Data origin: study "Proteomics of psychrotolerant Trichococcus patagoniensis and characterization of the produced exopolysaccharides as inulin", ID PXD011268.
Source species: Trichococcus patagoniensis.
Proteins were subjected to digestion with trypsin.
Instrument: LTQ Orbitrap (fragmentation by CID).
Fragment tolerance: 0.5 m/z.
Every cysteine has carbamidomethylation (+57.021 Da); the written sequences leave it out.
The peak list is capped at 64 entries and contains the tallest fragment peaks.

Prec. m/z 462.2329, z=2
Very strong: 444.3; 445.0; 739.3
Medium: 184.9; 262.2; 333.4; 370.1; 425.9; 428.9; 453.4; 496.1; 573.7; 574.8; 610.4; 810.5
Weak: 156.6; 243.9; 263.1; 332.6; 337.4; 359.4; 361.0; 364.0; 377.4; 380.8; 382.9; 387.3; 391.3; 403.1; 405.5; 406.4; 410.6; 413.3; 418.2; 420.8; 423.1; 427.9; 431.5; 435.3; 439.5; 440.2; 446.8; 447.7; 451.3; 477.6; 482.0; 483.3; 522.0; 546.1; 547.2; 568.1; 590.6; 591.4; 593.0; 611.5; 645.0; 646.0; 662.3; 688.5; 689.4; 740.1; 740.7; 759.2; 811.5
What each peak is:
b_2 184.9
y_2 262.2
y_3 333.4
precursor-18^2 453.4
y_4 496.1
b_5 591.4
y_5 610.4
y_5+i 611.5
b_6 662.3
y_6 739.3
y_7 810.5
y_7+i 811.5
Top hit: LAENYASR
Match probability: 0.99
Intensity explained: 38%
Bonds covered: 6 of 7
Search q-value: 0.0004
Protein's organism: Trichococcus patagoniensis
Observed mass: 922.451 Da
Residues the ladder does not order: S7-R8